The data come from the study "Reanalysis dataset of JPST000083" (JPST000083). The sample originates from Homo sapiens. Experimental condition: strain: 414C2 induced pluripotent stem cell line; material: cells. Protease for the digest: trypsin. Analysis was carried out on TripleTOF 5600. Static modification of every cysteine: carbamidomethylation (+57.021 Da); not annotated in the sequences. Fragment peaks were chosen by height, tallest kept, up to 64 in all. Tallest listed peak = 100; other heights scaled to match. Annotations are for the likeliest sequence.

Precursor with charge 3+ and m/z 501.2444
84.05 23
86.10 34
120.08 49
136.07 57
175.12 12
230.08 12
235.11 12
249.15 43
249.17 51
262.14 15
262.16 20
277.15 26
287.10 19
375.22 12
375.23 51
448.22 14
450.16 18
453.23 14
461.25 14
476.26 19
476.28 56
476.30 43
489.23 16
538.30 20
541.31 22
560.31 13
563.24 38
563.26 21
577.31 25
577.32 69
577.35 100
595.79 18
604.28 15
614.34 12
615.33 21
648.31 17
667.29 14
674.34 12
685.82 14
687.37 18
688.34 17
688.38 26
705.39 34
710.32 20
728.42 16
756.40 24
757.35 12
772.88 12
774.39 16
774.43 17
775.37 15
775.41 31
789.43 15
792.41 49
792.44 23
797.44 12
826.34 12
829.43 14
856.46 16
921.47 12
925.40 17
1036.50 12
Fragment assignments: 175.12 (y1), 375.23 (y3), 476.28 (y4), 577.32 (y5), 705.39 (y6), 792.41 (y7), 277.15 (b2), 448.22 (b4), 563.24 (b5), 710.32 (b6), 925.40 (b8), 560.31 (y5-NH3), 687.37 (y6-H2O), 774.39 (y7-H2O), 775.41 (y7-NH3), 921.47 (y8-H2O), 1036.50 (y9-H2O), 604.28 (y11-H2O^2), 685.82 (y12-H2O^2), 249.15 (a2), 230.08 (int. ND), 235.11 (int. FS), 86.10 (imm. L/I), 120.08 (imm. F), 136.07 (imm. Y)
Putative peptide: LYGNDFSQTTISR
Reliability: 99%
Other possibilities: n/a
Mods: none
Theoretical neutral mass: 1500.7209 Da
Mass error: -6.3 ppm
Share of listed intensity explained: 48%
Bonds covered: 9 of 12
Precursor neutral mass: 1500.711 Da
Residues the ladder does not order: L1-Y2, G3-N4, I11-S12